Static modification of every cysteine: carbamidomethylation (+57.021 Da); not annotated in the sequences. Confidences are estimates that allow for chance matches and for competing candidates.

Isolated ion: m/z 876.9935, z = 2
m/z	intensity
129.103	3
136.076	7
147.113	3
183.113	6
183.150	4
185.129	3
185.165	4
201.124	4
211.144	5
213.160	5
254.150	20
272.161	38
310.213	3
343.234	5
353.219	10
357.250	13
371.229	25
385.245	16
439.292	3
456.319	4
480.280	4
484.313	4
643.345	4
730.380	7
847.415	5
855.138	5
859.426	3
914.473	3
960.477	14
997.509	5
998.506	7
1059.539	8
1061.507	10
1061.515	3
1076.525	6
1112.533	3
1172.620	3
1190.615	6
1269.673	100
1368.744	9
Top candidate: ISALVPLVTESYGIYK
Certainty: almost certain
Chemical formula: C83H133N17O24; Calculated monoisotopic mass: 1751.9709 Da; Intensity explained: 78%; Bond coverage: 11 of 15; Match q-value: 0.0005; Species: Sordaria macrospora; Precursor neutral mass: 1751.972 Da; Order not shown by the fragments: I1-S2, V8-T9, G13-Y15
Ion assignments: 147.113 -> y1, 480.280 -> y4, 643.345 -> y5, 730.380 -> y6, 859.426 -> y7, 1059.539 -> y9, 1172.620 -> y10, 1269.673 -> y11, 1368.744 -> y12, 201.124 -> b2, 272.161 -> b3, 385.245 -> b4, 484.313 -> b5, 129.103 -> y1-H2O, 183.113 -> b2-H2O, 254.150 -> b3-H2O, 357.250 -> a4, 456.319 -> a5, 183.150 -> internal PL-CO, 185.129 -> internal AL, 185.165 -> internal LV-CO, 211.144 -> internal PL, 213.160 -> internal LV, 310.213 -> internal LVP, 371.229 -> internal SALV, 136.076 -> immonium Y

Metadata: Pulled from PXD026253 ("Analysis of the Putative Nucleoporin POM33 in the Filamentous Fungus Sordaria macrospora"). Origin (species): Sordaria macrospora. Experimental condition: material: mycelium; medium: biomalt maize medium (BMM), liquid; time: 3 days growth; extract: anti-TagRFP-T pulldown, in-gel tryptic digest. Digestion was done with trypsin. The experiment used Q Exactive HF as its mass spectrometer. Fragment peaks have been charge-reduced to 1+ wherever their charge could be determined.